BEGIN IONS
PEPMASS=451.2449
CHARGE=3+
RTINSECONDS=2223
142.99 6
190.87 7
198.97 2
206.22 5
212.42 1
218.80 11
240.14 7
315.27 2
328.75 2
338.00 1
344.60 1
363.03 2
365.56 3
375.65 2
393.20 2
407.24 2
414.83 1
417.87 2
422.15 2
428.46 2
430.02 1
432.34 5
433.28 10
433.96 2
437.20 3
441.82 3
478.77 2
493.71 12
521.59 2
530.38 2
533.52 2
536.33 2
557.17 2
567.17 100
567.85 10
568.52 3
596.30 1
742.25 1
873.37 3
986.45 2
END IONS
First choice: SMFLMLAPKADK (probable)
Formula: C61H102N14O16S2
Calculated monoisotopic mass: 1350.7040 Da
Precursor error: +6.6 ppm
Bonds covered: 3 of 11
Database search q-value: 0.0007
Protein match: Translation initiation factor IF-3 (infC, A0A2T5IQY1)
Protein's organism: Trichococcus patagoniensis
Observed mass: 1350.713 Da
Fragment ions:
- 190.87: a2
- 218.80: b2
- 240.14: b4++
- 493.71: y9++
- 567.17: y10++
- 873.37: y8
- 986.45: y9

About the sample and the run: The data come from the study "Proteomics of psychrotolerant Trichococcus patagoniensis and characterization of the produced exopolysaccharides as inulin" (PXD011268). The analysed material came from Trichococcus patagoniensis. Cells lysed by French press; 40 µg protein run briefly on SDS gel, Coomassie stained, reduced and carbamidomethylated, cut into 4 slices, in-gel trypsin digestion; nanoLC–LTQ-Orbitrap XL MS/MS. Recorded for this sample: strain: DSM 18806T; material: cells; treatment: growth at 0 °C; extract: French press lysate, in-gel tryptic digest; fraction: gel slice d. Proteins were subjected to digestion with trypsin. Fragmentation type: CID. Expect fragment mass errors of up to 0.5 m/z.